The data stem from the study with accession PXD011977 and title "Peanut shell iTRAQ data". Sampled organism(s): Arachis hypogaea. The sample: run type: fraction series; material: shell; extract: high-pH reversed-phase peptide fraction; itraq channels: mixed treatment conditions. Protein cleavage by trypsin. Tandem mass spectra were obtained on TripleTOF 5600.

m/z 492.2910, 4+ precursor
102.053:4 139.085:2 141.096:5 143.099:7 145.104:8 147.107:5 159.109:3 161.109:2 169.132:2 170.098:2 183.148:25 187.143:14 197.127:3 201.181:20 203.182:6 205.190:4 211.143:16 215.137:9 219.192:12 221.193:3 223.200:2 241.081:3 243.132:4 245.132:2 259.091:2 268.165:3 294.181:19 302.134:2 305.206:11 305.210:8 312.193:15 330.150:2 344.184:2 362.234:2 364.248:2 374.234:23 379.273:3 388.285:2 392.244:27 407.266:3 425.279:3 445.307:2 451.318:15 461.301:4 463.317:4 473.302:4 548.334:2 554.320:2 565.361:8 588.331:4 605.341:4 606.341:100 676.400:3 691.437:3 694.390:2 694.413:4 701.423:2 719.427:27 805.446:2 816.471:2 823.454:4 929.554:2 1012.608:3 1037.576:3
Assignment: [iTRAQ8plex]-SVDLPLTLEENK[iTRAQ8plex] 99%
Modifications: an iTRAQ 8-plex tag on the N-terminus and an iTRAQ 8-plex tag on K12
Molecular formula: C73[13C]14H148N20[15N]2O28
Theoretical neutral mass: 1965.1244 Da
Precursor error: +5.3 ppm
Share of listed intensity explained: 69%
Cleavages seen: 9 of 11
Residues the ladder does not order: V2-D3, T7-L8
Peaks accounted for:
* 451.318 = y1
* 565.361 = y2
* 694.413 = y3
* 823.454 = y4
* 1037.576 = y6
* 392.244 = b1
* 606.341 = b3
* 719.427 = b4
* 816.471 = b5
* 929.554 = b6
* 548.334 = y2-NH3
* 676.400 = y3-H2O
* 805.446 = y4-H2O
* 473.302 = b2-H2O
* 588.331 = b3-H2O
* 701.423 = b4-H2O
* 1012.608 = b7-H2O
* 364.248 = a1
* 463.317 = a2
* 183.148 = LP-CO internal
* 187.143 = LT-CO internal
* 197.127 = LT-H2O internal
* 211.143 = LP internal
* 215.137 = LT internal
* 241.081 = EE-H2O internal
* 243.132 = LE internal
* 259.091 = EE internal
* 294.181 = PLT-H2O internal
* 312.193 = PLT internal
* 344.184 = TLE internal
* 425.279 = LPLT internal
* 554.320 = PLTLE internal
* 305.210 = cleaved tag